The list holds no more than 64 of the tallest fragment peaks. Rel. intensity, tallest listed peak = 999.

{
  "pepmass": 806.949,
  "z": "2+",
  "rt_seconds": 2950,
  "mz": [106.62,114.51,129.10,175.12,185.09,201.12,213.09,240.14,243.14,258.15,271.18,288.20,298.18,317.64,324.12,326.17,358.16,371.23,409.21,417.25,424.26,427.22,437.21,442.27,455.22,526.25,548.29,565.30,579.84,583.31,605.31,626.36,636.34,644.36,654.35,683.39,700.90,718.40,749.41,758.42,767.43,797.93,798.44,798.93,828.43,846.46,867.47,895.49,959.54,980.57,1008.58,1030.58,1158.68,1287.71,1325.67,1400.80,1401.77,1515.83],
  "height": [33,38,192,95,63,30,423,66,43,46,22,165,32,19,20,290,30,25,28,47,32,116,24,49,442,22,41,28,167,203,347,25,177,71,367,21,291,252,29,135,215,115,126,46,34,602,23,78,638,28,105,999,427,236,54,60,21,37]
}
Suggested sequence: PDLEKAIQLGMELR, probability 99%
Modified residues: none
Matched intensity: 93%
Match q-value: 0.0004
Order taken from the database: none
Peak annotations: 175.12 (y1) | 185.09 (a2) | 213.09 (b2) | 240.14 (int. EK-H2O) | 243.14 (int. LE) | 258.15 (int. EK) | 271.18 (y2-NH3) | 288.20 (y2) | 298.18 (a3) | 326.17 (b3) | 358.16 (int. DLE) | 371.23 (int. LEK) | 417.25 (y3) | 427.22 (a4) | 437.21 (b4-H2O) | 442.27 (int. LEKA) | 455.22 (b4) | 548.29 (y4) | 565.30 (b5-H2O) | 579.84 (y10^2+) | 583.31 (b5) | 605.31 (y5) | 636.34 (b6-H2O) | 644.36 (y11^2+) | 654.35 (b6) | 700.90 (y12^2+) | 718.40 (y6) | 749.41 (y13-H2O^2+) | 758.42 (y13^2+) | 767.43 (b7) | 797.93 (p-H2O^2+) | 798.44 (p-NH3^2+) | 846.46 (y7) | 895.49 (b8) | 959.54 (y8) | 1008.58 (b9) | 1030.58 (y9) | 1158.68 (y10) | 1287.71 (y11) | 1325.67 (b12) | 1400.80 (y12) | 1515.83 (y13)

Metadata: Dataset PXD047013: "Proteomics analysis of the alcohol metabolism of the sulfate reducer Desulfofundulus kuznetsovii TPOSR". The specimen is from Desulfofundulus sp. TPOSR. Experimental condition: strain: TPOSR (DSM 110707); genome: GCF_011393055.1; material: cells; treatment: methanol (20 mM) as electron donor; time: mid-exponential phase. Enzymatic digestion was performed using trypsin. Acquisition details: instrument Orbitrap Exploris 480, fragmentation HCD.